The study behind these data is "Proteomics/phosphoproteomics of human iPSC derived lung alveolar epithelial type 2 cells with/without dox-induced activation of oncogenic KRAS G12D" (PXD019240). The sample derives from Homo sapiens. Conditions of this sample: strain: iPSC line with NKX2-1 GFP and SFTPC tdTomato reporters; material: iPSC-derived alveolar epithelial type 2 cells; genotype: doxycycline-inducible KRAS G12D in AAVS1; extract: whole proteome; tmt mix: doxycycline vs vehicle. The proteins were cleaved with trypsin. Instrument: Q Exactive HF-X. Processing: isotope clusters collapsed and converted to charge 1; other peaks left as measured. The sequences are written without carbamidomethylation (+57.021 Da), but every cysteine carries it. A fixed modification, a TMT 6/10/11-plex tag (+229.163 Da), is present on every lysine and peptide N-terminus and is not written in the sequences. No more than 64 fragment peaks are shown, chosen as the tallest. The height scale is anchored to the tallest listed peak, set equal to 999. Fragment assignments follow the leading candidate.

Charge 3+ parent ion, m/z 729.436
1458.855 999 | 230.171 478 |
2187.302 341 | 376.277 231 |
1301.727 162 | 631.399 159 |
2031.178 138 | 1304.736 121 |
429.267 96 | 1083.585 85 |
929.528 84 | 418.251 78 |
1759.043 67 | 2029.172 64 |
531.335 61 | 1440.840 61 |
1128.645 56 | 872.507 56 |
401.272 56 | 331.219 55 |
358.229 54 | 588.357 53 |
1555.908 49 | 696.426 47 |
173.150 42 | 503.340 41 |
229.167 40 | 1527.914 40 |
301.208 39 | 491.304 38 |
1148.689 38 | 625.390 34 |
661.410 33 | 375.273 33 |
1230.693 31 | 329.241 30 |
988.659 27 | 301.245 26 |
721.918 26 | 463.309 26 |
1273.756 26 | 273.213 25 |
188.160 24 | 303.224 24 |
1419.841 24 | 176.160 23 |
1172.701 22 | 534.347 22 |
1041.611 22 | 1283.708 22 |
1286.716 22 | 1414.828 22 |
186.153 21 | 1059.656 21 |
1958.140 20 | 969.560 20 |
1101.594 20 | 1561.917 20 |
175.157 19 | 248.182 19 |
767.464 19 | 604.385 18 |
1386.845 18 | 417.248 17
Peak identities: 376.277 y1, 463.309 y2, 534.347 y3, 631.399 y4, 988.659 y5, 1148.689 y6, 1419.841 y9, 1561.917 y11, 301.208 b1, 358.229 b2, 429.267 b3, 625.390 b5, 696.426 b6, 767.464 b7, 1555.908 b12, 273.213 a1, 401.272 a3, 1527.914 a12, 230.171 tag ion
Best match: AGAPVAASALCKPASK
Posterior probability: 99%
Other contenders: none found
Modifications: only the fixed ones; Monoisotopic mass: 2185.2861 Da; Intensity explained: 31%; Bond coverage: 12 of 15; Precursor neutral mass: 2185.286 Da; Stretches of unproven order: P4-V5, S8-L10